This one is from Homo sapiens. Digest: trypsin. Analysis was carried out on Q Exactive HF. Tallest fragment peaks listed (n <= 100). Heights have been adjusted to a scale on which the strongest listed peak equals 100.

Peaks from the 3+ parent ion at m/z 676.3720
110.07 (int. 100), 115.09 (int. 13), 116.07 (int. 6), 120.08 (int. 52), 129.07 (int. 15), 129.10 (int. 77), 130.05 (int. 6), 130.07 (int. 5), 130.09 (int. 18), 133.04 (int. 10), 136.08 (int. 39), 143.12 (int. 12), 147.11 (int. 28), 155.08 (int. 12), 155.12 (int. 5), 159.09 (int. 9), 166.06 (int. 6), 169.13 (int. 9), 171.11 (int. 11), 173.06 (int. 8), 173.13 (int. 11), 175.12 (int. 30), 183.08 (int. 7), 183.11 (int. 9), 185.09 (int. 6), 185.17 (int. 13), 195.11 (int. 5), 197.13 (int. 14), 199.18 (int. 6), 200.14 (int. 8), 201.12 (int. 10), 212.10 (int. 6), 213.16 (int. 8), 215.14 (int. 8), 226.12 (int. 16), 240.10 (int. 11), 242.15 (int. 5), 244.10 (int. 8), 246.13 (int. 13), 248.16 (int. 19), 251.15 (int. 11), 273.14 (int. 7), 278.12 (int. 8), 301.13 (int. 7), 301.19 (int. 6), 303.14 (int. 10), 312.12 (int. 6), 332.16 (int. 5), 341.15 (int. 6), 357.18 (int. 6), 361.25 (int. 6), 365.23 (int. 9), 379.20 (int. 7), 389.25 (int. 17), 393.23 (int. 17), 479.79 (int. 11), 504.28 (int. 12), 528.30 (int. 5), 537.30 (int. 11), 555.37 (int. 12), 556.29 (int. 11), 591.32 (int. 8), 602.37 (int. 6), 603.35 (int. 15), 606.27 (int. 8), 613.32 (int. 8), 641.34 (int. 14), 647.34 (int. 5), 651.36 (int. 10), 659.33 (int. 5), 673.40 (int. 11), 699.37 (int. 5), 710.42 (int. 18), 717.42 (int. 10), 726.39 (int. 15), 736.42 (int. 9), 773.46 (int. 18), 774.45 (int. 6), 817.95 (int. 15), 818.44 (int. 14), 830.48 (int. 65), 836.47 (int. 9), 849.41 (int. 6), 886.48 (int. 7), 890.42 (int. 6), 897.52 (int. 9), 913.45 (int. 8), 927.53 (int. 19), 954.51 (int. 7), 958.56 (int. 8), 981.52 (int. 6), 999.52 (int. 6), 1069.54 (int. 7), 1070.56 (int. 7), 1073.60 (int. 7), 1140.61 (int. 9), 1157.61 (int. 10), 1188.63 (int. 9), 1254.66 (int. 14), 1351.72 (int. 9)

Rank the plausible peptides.
AAIHYGILDDKGGLVDITR
Est. probability: 99%

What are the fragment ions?
m/z 110.07: H immonium
m/z 115.09: a2
m/z 136.08: Y immonium
m/z 175.12: y1
m/z 365.23: a4
m/z 389.25: y3
m/z 393.23: b4
m/z 479.79: y9^2+
m/z 504.28: y4
m/z 528.30: y10-H2O^2+
m/z 537.30: y10^2+
m/z 556.29: b5
m/z 591.32: y16^3+
m/z 603.35: y5
m/z 613.32: b6
m/z 647.34: b13-H2O^2+
m/z 651.36: y12^2+
m/z 726.39: b7
m/z 736.42: y14^2+
m/z 773.46: y7
m/z 817.95: y15^2+
m/z 830.48: y8
m/z 886.48: y16^2+
m/z 954.51: b9
m/z 958.56: y9
m/z 1069.54: b10
m/z 1073.60: y10
m/z 1188.63: y11
m/z 1254.66: b12